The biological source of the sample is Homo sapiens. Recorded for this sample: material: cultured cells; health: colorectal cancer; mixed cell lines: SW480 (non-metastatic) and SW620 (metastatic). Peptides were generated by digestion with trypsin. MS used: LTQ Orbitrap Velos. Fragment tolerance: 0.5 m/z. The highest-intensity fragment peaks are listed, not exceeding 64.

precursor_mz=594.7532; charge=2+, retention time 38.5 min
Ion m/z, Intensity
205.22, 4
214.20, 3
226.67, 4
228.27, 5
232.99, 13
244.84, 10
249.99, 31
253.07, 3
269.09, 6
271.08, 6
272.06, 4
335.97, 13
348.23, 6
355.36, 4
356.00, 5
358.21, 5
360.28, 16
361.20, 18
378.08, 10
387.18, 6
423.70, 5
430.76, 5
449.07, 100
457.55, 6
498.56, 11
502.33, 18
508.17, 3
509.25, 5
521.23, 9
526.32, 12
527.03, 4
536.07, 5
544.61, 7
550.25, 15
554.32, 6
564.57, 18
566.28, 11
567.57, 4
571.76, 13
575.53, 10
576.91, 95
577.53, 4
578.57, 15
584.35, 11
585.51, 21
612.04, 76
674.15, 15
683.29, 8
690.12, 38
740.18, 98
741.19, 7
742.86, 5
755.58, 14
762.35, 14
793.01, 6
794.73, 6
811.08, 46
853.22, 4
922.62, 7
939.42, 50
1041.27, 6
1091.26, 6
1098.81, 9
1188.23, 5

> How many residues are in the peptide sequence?
The peptide has 10 residues.

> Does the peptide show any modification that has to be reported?
Yes, the peptide carries carbamidomethylation on C9.

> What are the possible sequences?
{"DGYYIQAQC(cam)A": "firm, 99%"}

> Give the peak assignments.
249.99 y2; 335.97 b3; 378.08 y3; 449.07 y4; 576.91 y5; 585.51 p-18^2; 612.04 b5; 690.12 y6; 740.18 b6; 741.19 b6+i; 811.08 b7; 853.22 y7; 939.42 b8

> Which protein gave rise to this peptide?
GTP-binding nuclear protein Ran (RAN, P62826), residues 77 to 86.

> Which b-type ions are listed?
b3, b5, b6, b7 and b8.

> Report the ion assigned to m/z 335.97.
The peak at m/z 335.97 is b3: the first 3 residues (DGY), charge 1+.